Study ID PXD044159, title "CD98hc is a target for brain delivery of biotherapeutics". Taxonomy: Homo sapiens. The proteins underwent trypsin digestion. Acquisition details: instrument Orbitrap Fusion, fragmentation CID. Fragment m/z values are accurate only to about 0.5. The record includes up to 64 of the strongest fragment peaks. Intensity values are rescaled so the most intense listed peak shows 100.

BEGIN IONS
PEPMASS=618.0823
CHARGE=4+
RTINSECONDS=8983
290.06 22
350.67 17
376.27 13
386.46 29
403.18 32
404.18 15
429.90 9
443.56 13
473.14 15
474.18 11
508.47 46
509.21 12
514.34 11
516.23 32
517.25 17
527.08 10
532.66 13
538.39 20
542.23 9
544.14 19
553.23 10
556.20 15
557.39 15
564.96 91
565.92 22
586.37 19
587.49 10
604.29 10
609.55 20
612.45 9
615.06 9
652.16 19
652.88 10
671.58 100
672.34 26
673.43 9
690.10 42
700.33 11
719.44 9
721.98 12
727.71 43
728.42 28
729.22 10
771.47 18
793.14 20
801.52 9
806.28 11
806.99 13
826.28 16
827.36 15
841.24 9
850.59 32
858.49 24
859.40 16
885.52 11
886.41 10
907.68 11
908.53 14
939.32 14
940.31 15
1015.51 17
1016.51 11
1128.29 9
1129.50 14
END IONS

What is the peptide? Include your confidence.
- [+229.1629]-TAAINADELPTDVAGGEVLLDR - 0.99

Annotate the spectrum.
671.58	y13²⁺
564.96	b9²⁺
508.47	b8²⁺
727.71	y14²⁺
516.23	y4
403.18	y3
858.49	y8
290.06	y2
586.37	b4
771.47	b6
1015.51	b8
859.40	y8 13C
1016.51	b8 13C
700.33	b5
885.52	y17²⁺
587.49	b4 13C
429.90	y8²⁺
801.52	y7